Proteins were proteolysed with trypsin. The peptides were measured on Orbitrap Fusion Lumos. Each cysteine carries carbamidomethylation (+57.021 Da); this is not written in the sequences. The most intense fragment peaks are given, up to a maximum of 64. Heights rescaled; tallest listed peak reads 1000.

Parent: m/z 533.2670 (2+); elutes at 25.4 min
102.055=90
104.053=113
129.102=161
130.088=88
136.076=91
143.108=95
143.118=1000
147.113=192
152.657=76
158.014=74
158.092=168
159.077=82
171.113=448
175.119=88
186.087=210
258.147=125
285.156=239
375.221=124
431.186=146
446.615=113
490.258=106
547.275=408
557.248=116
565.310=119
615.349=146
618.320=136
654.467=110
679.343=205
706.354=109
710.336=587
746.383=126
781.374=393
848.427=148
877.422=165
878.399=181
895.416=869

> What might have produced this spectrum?
AVNAYGDVEK
Confidence in the match: 0.99

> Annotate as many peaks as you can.
y1	147.113
y3	375.221
y5	547.275
y6	710.336
y7	781.374
y8	895.416
b2	171.113
b3	285.156
y1-H2O	129.102
y1-NH3	130.088
y2-H2O	258.147
a2	143.118
int(NA-CO)	158.092
int(NA)	186.087
imm. E	102.055
imm. Y	136.076